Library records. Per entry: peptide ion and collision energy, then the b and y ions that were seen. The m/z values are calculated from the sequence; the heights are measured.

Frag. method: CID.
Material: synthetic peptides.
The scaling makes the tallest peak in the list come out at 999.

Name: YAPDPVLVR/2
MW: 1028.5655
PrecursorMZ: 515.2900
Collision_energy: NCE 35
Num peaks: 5
235.108 70 b2
398.240 999 y7(2+)
447.187 10 b4
583.393 60 y5
795.472 240 y7

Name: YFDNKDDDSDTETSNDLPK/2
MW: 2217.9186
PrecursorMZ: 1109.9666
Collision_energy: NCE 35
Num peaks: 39
357.250 140 y3
426.166 30 b3
472.277 30 y4
540.209 50 b4
586.320 120 y5
668.304 80 b5
673.352 130 y6
773.794 40 b13(2+)
774.399 280 y7
776.318 10 y14(2+)
783.331 240 b6
817.310 20 b14(2+)
840.366 130 y15(2+)
897.387 999 y16(2+)
898.358 320 b7
903.442 150 y8
931.845 70 b16(2+)
954.901 400 y17(2+)
988.387 70 b17(2+)
1004.490 799 y9
1013.385 689 b8
1028.435 70 y18(2+)
1036.914 80 b18(2+)
1100.417 230 b9
1119.516 150 y10
1206.548 979 y11
1215.444 529 b10
1316.491 90 b11
1321.575 529 y12
1436.602 440 y13
1445.534 170 b12
1546.582 80 b13
1551.629 739 y14
1633.614 30 b14
1679.724 80 y15
1747.657 40 b15
1862.683 400 b16
1908.794 10 y17
1975.768 360 b17

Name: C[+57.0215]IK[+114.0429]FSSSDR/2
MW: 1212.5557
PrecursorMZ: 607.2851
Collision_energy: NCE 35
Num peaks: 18
175.119 30 y1
274.122 120 b2
276.125 10 y5(2+)
290.146 30 y2
377.178 80 y3
419.200 10 b6(2+)
464.210 220 y4
470.728 320 y7(2+)
516.260 500 b3
520.229 50 b8(2+)
527.270 60 y8(2+)
551.242 699 y5
663.328 150 b4
698.310 999 y6
750.360 70 b5
837.392 30 b6
940.448 609 y7
1039.451 70 b8

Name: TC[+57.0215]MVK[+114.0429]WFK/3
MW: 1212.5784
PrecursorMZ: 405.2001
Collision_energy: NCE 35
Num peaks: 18
147.113 150 y1
240.634 20 y3(2+)
262.086 320 b2
294.181 340 y2
361.703 619 y4(2+)
367.670 999 b5(2+)
393.126 310 b3
411.237 40 y5(2+)
460.710 60 b6(2+)
476.757 689 y6(2+)
480.261 639 y3
492.194 360 b4
534.244 60 b7(2+)
556.773 120 y7(2+)
722.398 120 y4
734.332 40 b5
821.467 30 y5
920.412 10 b6

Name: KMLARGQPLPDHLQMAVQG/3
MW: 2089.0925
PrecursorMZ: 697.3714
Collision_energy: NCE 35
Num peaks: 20
204.098 10 y2
303.166 10 y3
498.295 80 b9(2+)
600.365 10 b5
604.808 30 y11(2+)
633.302 30 y6
653.335 10 y12(2+)
657.386 30 b6
672.864 589 b12(2+)
729.406 40 b13(2+)
785.445 10 b7
793.435 80 b14(2+)
859.444 90 y16(2+)
883.445 10 y8
894.474 290 b16(2+)
915.986 40 y17(2+)
944.008 999 b17(2+)
981.506 130 y18(2+)
995.582 10 b9
1095.525 20 y10

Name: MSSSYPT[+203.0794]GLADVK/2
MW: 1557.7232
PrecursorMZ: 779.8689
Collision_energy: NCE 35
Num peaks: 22
246.181 50 y2
306.112 20 b3
361.208 40 y3
393.144 30 b4
432.245 60 y4
502.269 50 y8(2+)
545.329 10 y5
556.207 280 b5
583.801 10 y9(2+)
602.351 90 y6
653.260 20 b6
670.833 60 y11(2+)
714.349 40 y12(2+)
906.478 20 y7
957.387 20 b7
1003.531 999 y8
1014.408 10 b8
1166.594 110 y9
1253.626 40 y10
1313.557 70 b11
1340.658 20 y11
1412.625 20 b12

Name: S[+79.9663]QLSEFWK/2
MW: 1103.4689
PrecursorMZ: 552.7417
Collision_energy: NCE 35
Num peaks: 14
296.064 200 b2
333.192 270 y2
348.671 30 y5(2+)
405.213 160 y6(2+)
409.148 440 b3
469.243 10 y7(2+)
480.261 679 y3
496.180 619 b4
609.303 290 y4
625.223 50 b5
696.335 999 y5
772.291 30 b6
809.419 629 y6
958.371 110 b7